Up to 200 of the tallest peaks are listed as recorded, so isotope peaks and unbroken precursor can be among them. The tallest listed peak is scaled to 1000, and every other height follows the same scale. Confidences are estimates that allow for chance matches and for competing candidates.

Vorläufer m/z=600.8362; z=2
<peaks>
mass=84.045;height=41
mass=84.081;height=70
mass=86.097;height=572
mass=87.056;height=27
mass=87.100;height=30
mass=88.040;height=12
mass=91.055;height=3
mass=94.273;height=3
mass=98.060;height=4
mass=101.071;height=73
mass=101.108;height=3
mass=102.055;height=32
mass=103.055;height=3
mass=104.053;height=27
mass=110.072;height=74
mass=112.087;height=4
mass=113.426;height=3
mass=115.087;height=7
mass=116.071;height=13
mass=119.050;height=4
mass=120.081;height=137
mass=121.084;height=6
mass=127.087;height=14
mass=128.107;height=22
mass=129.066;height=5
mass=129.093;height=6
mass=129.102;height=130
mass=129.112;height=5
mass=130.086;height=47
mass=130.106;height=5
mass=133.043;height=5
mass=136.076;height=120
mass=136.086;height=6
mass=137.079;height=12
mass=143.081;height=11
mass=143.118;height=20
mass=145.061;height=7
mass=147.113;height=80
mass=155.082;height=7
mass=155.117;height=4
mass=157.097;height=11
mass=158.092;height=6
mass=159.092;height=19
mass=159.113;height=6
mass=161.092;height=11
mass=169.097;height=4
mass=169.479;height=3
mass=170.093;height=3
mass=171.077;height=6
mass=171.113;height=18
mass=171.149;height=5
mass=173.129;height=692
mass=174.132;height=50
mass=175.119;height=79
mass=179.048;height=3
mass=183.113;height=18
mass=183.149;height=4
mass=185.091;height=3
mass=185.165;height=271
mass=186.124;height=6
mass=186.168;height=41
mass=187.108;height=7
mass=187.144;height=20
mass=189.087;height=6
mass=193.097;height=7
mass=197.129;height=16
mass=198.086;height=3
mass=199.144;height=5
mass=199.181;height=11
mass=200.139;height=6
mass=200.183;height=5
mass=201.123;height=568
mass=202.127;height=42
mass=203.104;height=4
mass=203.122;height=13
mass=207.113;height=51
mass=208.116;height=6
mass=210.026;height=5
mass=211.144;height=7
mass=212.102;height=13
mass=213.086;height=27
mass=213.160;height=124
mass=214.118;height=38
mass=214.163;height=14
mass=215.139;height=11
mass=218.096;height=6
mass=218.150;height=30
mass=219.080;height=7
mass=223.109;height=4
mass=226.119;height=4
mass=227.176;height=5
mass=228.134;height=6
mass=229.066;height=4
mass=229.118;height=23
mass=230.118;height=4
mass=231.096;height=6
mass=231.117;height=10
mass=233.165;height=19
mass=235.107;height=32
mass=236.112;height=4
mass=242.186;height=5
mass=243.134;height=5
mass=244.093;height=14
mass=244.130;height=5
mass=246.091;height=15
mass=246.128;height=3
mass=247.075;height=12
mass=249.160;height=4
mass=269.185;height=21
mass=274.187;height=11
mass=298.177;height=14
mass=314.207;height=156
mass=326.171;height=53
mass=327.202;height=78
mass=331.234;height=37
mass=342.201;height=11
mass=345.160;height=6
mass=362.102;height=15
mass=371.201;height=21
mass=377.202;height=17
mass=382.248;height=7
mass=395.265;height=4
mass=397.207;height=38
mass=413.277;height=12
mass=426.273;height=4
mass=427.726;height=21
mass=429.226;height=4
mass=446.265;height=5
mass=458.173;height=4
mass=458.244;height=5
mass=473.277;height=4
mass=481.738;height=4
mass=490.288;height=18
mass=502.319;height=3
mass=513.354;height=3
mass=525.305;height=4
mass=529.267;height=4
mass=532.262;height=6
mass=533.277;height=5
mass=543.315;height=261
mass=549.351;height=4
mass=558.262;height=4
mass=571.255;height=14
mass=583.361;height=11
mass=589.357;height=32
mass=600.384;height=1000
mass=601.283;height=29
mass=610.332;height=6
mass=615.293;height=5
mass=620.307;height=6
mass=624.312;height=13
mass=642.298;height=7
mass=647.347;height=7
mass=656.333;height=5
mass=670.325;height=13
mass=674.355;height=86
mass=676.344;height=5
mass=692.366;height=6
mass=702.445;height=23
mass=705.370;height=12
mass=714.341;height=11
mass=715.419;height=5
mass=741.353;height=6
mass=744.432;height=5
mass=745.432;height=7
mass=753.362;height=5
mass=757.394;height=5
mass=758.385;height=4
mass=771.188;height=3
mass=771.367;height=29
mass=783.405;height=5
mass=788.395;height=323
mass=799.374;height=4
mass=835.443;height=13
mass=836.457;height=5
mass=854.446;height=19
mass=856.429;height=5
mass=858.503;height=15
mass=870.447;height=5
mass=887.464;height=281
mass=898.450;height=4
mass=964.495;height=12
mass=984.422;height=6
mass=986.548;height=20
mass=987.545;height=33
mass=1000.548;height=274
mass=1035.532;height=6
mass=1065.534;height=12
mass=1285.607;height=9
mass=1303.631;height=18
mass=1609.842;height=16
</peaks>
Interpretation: TVIVNMPDIAK (0.99)
PTMs: none; Chemical formula: C53H93N13O16S; Calculated mass: 1199.6584 Da; Error: -0.5 ppm; Share of listed intensity explained: 62%; Cleavages seen: 9 of 10; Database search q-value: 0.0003; From protein: Eukaryotic translation initiation factor 5 (NEMVEDRAFT_v1g99103, A7RZU8); Residues: 35-45; Protein's organism: Nematostella vectensis; Observed mass: 1199.658 Da
Peak identities: y1 +K at 147.113 | y2 +A at 218.150 | y3 +I at 331.234 | y4 +D at 446.265 | y5 +P at 543.315 | y6 +M at 674.355 | y7 +N at 788.395 | y8 +V at 887.464 | y9 +I at 1000.548 | b2 +TV at 201.123 | b3 +I at 314.207 | b4 +V at 413.277 | b8 at 870.447 | y1-18 at 129.102 | y1-17 at 130.086 | y2-18 at 200.139 | y5-18 at 525.305 | y7-17 at 771.367 | b2-18 at 183.113 | b4-18 at 395.265 | a2 at 173.129 | internal PD-28 at 185.091 | internal VI-28 at 185.165 | internal VN-28 at 186.124 | internal PD at 213.086 | internal VI at 213.160 | internal VN at 214.118 | internal NM-28 at 218.096 | internal DI at 229.118 | internal NM at 246.091 | internal PDI at 326.171 | internal IVN at 327.202 | internal VNM at 345.160 | internal PDIA at 397.207 | internal VIVN at 426.273 | internal NMPD at 458.173 | internal IVNM at 458.244 | imm K-17 at 84.081 | imm L/I at 86.097 | imm N at 87.056 | imm D at 88.040 | imm K at 101.108 | imm M at 104.053 | imm L/I+i at 87.100 | y1-18+i at 130.106 | a2+i at 174.132 | internal VI-28+i at 186.168 | b2+i at 202.127 | internal VI+i at 214.163

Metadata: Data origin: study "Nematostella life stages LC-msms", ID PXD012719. The sample is from Nematostella vectensis. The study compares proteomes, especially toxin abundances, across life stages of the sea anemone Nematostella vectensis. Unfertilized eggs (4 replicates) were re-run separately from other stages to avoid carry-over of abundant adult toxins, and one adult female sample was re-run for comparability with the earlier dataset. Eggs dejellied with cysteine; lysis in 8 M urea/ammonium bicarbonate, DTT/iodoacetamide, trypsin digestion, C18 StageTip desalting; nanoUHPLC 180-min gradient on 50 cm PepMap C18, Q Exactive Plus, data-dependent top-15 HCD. The proteins were cleaved with trypsin. Fragments with a clear isotope pattern were recalculated as singly charged ions.